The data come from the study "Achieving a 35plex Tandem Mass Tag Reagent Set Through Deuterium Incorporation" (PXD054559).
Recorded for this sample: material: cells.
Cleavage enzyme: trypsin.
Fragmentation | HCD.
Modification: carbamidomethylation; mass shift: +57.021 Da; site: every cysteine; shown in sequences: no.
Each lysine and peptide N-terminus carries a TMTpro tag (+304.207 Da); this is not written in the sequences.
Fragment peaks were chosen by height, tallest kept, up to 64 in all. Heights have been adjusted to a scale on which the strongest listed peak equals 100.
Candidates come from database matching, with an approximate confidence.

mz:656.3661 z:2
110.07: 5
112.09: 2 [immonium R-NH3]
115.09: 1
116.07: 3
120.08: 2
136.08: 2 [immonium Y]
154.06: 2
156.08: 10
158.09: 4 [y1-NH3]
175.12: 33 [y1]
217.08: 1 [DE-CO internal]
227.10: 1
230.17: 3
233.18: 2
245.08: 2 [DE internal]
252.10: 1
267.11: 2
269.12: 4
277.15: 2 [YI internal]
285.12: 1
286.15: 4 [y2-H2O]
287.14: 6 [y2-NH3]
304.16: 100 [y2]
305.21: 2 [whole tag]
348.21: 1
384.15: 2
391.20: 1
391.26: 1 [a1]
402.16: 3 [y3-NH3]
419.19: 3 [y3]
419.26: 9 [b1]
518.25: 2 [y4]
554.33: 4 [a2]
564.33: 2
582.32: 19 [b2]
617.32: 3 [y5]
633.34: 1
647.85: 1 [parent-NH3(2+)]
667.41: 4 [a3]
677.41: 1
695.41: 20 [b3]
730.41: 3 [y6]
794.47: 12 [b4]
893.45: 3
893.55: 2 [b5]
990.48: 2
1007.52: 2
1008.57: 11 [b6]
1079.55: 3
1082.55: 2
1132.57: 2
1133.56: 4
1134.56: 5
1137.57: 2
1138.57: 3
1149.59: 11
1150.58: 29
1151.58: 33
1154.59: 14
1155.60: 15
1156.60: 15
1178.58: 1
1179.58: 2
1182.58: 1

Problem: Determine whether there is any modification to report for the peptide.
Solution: The answer is no.

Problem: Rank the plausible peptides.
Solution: NYIVVDER
Assignment confidence: 0.99

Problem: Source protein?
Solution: Unconventional myosin-XVIIIa (MYO18A, Q92614), residues 1139 to 1146.

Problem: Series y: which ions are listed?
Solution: y1, y2, y3, y4, y5 and y6.

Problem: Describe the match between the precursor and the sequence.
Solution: Error +1.6 ppm vs. calculated m/z 656.3650.